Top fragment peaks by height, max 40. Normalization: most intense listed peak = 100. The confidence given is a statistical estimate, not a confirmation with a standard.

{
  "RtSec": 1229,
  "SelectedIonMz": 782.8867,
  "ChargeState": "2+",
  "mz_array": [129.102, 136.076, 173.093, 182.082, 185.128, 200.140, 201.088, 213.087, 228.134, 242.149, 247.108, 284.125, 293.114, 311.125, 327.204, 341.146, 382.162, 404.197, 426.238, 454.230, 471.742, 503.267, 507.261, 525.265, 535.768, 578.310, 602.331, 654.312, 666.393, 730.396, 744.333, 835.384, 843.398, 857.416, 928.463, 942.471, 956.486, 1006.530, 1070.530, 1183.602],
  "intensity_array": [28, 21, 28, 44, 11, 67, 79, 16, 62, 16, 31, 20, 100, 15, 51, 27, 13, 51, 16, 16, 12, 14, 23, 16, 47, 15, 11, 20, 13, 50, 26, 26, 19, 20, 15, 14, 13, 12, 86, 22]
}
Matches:
* NLVKM(+15.99)GAPDAGLAEY, 99%
Modified residues: oxidation on M5
Formula: C68H109N17O23S
Bonds covered: 10 of 14
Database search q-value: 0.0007
Taxon: Homo sapiens
Measured neutral mass: 1563.759 Da
Residues whose order the peaks leave open: N1-L2, K4-M5, G6-A7, P8-D9
Identified fragments: 136.076 imm. Y, 173.093 int. AE-CO, 182.082 y1+, 185.128 int. LA, 200.140 a2+, 201.088 int. AE, 213.087 int. PD, 228.134 b2+, 242.149 int. AGL, 284.125 int. APD, 293.114 y2-H2O+, 311.125 y2+, 327.204 b3+, 341.146 int. GAPD, 382.162 y3+, 404.197 int. KM(+15.99)GA, 454.230 int. PDAGL, 471.742 b9++, 507.261 b10++, 525.265 int. PDAGLA, 535.768 b11++, 602.331 b5+, 666.393 b7-CH4SO+, 730.396 b7+, 835.384 y8+, 942.471 b9+, 1006.530 b11-CH4SO+, 1070.530 b11+, 1183.602 b12+

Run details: The analysed material came from Homo sapiens. Recorded for this sample: material: sperm; extract: acid-extracted protamines, gel bands of protamine 1 and 2. Protease: chymotrypsin. The measurements were made on Orbitrap Fusion Lumos.